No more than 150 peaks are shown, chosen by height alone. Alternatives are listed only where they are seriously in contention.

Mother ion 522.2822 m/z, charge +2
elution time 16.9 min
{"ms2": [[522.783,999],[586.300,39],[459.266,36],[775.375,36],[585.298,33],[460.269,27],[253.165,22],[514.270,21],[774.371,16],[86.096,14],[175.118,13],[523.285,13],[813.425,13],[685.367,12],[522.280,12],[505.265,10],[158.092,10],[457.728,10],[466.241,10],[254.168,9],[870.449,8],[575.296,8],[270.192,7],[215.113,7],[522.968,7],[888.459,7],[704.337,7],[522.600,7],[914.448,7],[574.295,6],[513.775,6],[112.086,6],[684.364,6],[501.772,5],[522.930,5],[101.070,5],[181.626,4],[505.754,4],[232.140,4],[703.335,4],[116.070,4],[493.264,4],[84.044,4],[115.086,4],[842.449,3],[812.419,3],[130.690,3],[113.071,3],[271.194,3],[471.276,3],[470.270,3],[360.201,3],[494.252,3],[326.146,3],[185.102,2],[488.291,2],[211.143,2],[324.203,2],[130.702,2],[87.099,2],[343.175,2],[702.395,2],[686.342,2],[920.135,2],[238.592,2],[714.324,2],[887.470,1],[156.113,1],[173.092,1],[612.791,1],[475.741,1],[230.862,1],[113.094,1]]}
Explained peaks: y1 +R = 175.118; y2 +G = 232.140; y3 +Q = 360.201; y4 +V = 459.266; y5 +D = 574.295; y6 +E = 703.335; y7 +A = 774.371; b2 +LR = 270.192; b4 +AE = 470.270; b5 +D = 585.298; b6 +V = 684.364; b7 +Q = 812.419; y1-NH3 = 158.092; y2-NH3 = 215.113; y3-NH3 = 343.175; b2-NH3 = 253.165; b3-NH3 = 324.203; p^2 = 522.280; immonium E-H2O = 84.044; immonium L/I = 86.096; immonium Q = 101.070; immonium R-NH3 = 112.086; immonium L/I 13C = 87.099; b2-NH3 13C = 254.168; b2 13C = 271.194
Interpretation: LRAEDVQGR (0.99)
Modified residues: none
Error: -2.0 ppm
Intensity explained: 15%
Order not fixed by the main ion series: L1-R2

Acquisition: Taxonomy: Arabidopsis thaliana. Sample conditions: genotype: DCS2 overexpression (YFP tag); treatment: immunoprecipitation bait DCS2 (YFP tag). The proteins were cleaved with trypsin. Run on Orbitrap Fusion, fragmented with HCD.